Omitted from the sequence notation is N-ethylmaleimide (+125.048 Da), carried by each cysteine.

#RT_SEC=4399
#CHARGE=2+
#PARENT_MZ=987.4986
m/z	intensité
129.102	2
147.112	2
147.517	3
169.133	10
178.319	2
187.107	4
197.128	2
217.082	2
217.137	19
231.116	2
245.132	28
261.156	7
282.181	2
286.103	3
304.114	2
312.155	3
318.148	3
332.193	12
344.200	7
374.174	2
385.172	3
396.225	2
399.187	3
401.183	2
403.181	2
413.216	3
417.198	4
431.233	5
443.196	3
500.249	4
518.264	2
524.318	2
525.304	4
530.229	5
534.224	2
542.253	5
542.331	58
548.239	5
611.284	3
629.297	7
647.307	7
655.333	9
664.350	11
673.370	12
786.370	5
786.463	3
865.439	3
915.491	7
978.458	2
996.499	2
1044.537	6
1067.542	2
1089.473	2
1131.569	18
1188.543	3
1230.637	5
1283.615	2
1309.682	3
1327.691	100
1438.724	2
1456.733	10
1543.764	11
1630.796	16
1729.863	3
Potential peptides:
#1 LMVSSEPVSEELMPIANK (99%)
Modified residues: none
Calculated monoisotopic mass: 1972.9850 Da
Precursor mass error: -1.2 ppm
Backbone bonds with an ion: 15 of 17
Annotated peaks:
  147.11 y1
  261.16 y2
  332.19 y3
  542.33 y5
  673.37 y6
  915.49 y8
  1044.54 y9
  1131.57 y10
  1230.64 y11
  1327.69 y12
  664.35 y12(2+)
  1456.73 y13
  1543.76 y14
  1630.80 y15
  1729.86 y16
  865.44 y16(2+)
  245.13 b2
  344.20 b3
  431.23 b4
  518.26 b5
  647.31 b6
  1188.54 b11
  129.10 y1-H2O
  525.30 y5-NH3
  1309.68 y12-H2O
  1438.72 y13-H2O
  500.25 b5-H2O
  629.30 b6-H2O
  1283.62 b12-H2O
  217.14 a2
  169.13 int PV-CO
  187.11 int VS
  197.13 int PV
  217.08 int SE
  231.12 int MV
  282.18 int PIA
  286.10 int SSE-H2O
  304.11 int SSE
  318.15 int MVS
  374.17 int ELM
  396.23 int PIAN
  403.18 int VSSE
  655.33 int PVSEEL

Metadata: The study covers Yarrowia lipolytica and Rhodotorula toruloides. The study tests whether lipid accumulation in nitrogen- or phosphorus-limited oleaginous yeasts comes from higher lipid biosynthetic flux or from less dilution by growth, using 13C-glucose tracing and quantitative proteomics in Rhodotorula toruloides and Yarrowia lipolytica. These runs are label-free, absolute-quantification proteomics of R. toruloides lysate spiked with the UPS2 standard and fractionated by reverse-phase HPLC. Sample details: strain: IFO0880; material: cells; method: label-free data-dependent acquisition, Orbitrap Fusion Lumos. Digest: trypsin. Fragmentation technique: HCD.